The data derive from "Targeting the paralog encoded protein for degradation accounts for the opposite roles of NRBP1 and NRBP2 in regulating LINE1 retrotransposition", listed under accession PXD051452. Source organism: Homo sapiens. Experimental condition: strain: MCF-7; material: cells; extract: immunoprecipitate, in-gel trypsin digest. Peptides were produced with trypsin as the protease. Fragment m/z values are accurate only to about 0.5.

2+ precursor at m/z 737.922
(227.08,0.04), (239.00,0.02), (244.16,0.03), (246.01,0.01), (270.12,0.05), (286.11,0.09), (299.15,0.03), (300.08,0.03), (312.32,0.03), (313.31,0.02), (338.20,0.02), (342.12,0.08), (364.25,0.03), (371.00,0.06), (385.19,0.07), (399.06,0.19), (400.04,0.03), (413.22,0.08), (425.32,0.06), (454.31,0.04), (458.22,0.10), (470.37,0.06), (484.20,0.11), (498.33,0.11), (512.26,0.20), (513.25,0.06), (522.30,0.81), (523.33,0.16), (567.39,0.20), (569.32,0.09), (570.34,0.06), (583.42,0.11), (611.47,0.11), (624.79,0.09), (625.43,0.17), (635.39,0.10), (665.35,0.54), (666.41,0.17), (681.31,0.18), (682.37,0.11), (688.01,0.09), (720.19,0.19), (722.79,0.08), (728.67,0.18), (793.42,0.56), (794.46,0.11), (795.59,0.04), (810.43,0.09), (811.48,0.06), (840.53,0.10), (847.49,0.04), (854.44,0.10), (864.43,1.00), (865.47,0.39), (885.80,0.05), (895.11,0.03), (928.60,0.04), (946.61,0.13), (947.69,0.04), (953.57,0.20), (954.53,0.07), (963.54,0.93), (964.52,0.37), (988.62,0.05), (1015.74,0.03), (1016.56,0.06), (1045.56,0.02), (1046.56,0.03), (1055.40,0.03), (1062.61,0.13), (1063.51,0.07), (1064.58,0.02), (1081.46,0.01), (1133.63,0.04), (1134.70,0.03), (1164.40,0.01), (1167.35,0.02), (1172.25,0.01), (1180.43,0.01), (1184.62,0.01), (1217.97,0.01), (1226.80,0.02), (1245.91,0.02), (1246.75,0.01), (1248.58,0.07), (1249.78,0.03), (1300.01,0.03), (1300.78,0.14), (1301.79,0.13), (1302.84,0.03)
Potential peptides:
  ILDAVVAQE(me)PLHR - 90%
Modified residues: methylation on E9
Molecular formula: C66H111N19O19
Calculated monoisotopic mass: 1473.8304 Da
Explained intensity: 70%
Bond coverage: 11 of 12
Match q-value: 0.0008
Source protein: 116 kDa U5 small nuclear ribonucleoprotein component (EFTUD2, Q15029)
Position in protein: 791-803
Protein's organism: Homo sapiens
Observed mass: 1473.829 Da
Fragment matches: 227.08: b2+, 342.12: b3+, 385.19: a4+, 413.22: b4+, 425.32: y3+, 484.20: a5+, 512.26: b5+, 513.25: b5+ 13C, 522.30: y4+, 523.33: y4+ 13C, 567.39: y10++, 611.47: b6+, 624.79: y11++, 665.35: y5+, 666.41: y5+ 13C, 681.31: y12++, 793.42: y6+, 794.46: y6+ 13C, 810.43: b8+, 811.48: b8+ 13C, 847.49: y7-NH3+, 864.43: y7+, 865.47: y7+ 13C, 953.57: b9+, 954.53: b9+ 13C, 963.54: y8+, 964.52: y8+ 13C, 1045.56: y9-NH3+, 1062.61: y9+, 1063.51: y9+ 13C, 1133.63: y10+, 1134.70: y10+ 13C, 1248.58: y11+, 1300.78: b12+, 1301.79: b12+ 13C